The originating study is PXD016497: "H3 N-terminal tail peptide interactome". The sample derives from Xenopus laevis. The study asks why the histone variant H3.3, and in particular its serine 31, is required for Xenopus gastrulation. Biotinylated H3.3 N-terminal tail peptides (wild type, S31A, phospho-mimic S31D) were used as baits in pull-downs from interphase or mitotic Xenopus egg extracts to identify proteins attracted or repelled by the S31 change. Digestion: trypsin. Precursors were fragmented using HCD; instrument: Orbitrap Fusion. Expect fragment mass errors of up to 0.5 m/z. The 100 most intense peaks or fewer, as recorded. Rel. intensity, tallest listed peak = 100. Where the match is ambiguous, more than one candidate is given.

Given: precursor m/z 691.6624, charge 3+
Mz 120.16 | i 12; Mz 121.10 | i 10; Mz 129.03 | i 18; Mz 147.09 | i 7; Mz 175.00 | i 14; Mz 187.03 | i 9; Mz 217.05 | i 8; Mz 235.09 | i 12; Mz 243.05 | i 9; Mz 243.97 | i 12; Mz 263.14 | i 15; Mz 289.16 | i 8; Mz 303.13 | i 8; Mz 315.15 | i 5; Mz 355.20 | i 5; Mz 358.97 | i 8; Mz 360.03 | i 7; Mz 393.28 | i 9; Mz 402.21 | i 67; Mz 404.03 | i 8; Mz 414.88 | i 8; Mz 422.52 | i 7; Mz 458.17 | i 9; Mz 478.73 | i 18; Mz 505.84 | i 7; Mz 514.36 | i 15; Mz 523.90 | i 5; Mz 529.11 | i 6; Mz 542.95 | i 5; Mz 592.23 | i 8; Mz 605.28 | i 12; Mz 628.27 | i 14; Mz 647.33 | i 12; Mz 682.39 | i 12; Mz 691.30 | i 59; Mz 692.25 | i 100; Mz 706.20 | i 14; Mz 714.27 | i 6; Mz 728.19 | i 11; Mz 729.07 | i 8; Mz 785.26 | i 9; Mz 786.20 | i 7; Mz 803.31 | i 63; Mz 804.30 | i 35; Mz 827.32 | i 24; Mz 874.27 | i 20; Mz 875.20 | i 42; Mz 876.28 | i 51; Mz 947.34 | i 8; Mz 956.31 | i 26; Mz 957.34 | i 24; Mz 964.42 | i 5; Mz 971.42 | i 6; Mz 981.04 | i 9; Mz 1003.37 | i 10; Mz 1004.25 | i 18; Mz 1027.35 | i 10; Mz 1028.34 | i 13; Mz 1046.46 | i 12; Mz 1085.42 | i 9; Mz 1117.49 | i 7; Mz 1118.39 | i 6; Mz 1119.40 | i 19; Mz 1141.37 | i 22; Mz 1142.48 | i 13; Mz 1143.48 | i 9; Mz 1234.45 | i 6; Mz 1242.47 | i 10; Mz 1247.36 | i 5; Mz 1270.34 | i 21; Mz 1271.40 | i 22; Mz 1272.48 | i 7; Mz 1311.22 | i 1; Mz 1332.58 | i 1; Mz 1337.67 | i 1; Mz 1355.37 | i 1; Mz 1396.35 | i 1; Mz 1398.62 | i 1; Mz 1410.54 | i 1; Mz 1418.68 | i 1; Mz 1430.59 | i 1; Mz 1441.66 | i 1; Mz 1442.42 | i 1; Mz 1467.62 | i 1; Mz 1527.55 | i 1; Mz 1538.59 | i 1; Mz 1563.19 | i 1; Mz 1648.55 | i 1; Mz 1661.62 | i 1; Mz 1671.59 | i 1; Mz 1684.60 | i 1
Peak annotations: {"147.09": "y1", "404.03": "y3", "605.28": "y5", "303.13": "y5(2+)", "706.20": "y6", "803.31": "y7", "402.21": "y7(2+)", "1046.46": "y10", "523.90": "y10(2+)", "1117.49": "y11", "243.05": "b2", "728.19": "b6", "827.32": "b7", "956.31": "b8", "478.73": "b8(2+)", "1027.35": "b9", "514.36": "b9(2+)", "542.95": "b10(2+)", "1141.37": "b11", "1270.34": "b12", "964.42": "b18(2+)", "129.03": "y1-H2O", "785.26": "y7-H2O", "1028.34": "y10-H2O", "804.30": "y7 isotope", "1142.48": "b11 isotope"}
Peptide candidates: {"(ac)-AEEERAVEAGGEPTSNKEK": "99%"}
Modifications: acetylation on the N-terminus; Precursor error: -0.2 ppm; Cleavages seen: 12 of 18; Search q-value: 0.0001; Observed mass: 2071.965 Da; Order not fixed by the main ion series: A1-E2, E3-A6, S15-N16, K17-E18